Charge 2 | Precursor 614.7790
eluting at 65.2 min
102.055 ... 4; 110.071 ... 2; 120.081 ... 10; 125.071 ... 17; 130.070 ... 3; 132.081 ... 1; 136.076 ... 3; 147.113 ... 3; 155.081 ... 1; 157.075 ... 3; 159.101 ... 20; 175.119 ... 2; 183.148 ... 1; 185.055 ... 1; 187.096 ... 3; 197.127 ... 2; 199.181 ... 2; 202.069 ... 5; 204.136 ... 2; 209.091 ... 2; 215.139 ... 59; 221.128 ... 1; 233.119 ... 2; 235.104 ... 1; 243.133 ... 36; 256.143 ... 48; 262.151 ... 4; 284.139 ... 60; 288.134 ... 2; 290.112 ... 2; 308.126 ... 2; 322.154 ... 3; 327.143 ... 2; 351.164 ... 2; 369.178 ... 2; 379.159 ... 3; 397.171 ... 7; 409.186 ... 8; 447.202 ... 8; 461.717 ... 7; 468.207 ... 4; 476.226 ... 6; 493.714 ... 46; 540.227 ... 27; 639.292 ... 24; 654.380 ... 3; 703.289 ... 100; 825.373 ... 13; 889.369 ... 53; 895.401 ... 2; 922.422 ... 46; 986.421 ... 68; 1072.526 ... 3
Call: LEPWYMM(+15.99)SR
Certainty: firm
Precursor mass error: +1.5 ppm
Intensity explained: 84%
Observed mass: 1227.543 Da
Order taken from the database: L1-E2
Annotation: {"imm(E)": 102.055, "imm(Y)": 136.076, "y1": 175.119, "a2": 215.139, "b2": 243.133, "int PW-CO": 256.143, "y2": 262.151, "int PW": 284.139, "y3": 409.186, "int PWY": 447.202, "y7-CH4SO(2+)": 461.717, "y4-CH4SO": 476.226, "y7(2+)": 493.714, "y4": 540.227, "y5-CH4SO": 639.292, "y5": 703.289, "y6-CH4SO": 825.373, "y6": 889.369, "y7-CH4SO": 922.422, "y7": 986.421}

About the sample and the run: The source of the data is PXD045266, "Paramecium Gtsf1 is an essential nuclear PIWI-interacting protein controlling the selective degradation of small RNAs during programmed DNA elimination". The sample was prepared from Paramecium triaurelia. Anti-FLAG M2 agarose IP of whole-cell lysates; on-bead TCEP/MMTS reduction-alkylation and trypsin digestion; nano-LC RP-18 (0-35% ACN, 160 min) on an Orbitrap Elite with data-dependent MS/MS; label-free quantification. The sample: strain: 51; material: whole cells; time: about 1.5 h before onset of autogamy; extract: anti-FLAG immunoprecipitation. Proteins were proteolysed with trypsin. Measurements were performed with LTQ Orbitrap Elite as the instrument.